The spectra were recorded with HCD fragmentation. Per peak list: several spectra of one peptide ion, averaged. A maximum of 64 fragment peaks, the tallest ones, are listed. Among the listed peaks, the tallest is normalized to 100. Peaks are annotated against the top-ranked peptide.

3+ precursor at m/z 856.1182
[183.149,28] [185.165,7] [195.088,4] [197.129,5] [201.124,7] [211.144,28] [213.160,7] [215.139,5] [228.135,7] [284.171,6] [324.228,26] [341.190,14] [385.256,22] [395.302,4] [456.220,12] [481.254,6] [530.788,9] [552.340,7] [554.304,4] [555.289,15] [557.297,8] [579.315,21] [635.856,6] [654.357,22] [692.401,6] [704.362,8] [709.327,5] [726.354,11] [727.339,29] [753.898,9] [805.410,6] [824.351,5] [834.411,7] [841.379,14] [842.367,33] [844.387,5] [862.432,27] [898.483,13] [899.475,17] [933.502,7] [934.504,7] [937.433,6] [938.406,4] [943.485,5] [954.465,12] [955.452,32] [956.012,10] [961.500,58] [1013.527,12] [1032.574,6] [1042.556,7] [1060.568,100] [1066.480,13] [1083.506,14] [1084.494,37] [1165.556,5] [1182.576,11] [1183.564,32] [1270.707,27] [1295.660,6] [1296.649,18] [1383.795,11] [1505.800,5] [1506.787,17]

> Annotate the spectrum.
y2 (284.171); y3 (341.190); y4 (456.220); y5 (555.289); y7 (727.339); y8 (842.367); y9 (955.452); y10 (1084.494); y11 (1183.564); y12 (1296.649); y14 (1506.787); y14^2 (753.898); b5 (557.297); b6 (704.362); b7 (805.410); b8 (862.432); b9 (961.500); b9^2 (481.254); b10 (1060.568); b10^2 (530.788); b11^2 (579.315); b12 (1270.707); b12^2 (635.856); b13 (1383.795); b13^2 (692.401); y7-18 (709.327); y8-18 (824.351); y9-18 (937.433); y10-18 (1066.480); y11-18 (1165.556); b9-18 (943.485); b10-18 (1042.556); a9 (933.502); a10 (1032.574); int PI-28 (183.149); int LV-28 (185.165); int GH (195.088); int VP (197.129); int PI (211.144); int LV (213.160); int PIL (324.228); int PILVE (552.340); a9 13C (934.504)

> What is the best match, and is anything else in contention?
1) KGEELFTGVVPILVELDGDVN(deam)GHK | near certain, 99%

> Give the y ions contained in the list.
y2, y3, y4, y5, y7, y8, y9, y10, y11, y12 and y14.

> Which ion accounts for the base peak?
The annotation at m/z 1060.568 is b10, which stands for the first 10 residues (KGEELFTGVV), charge 1+.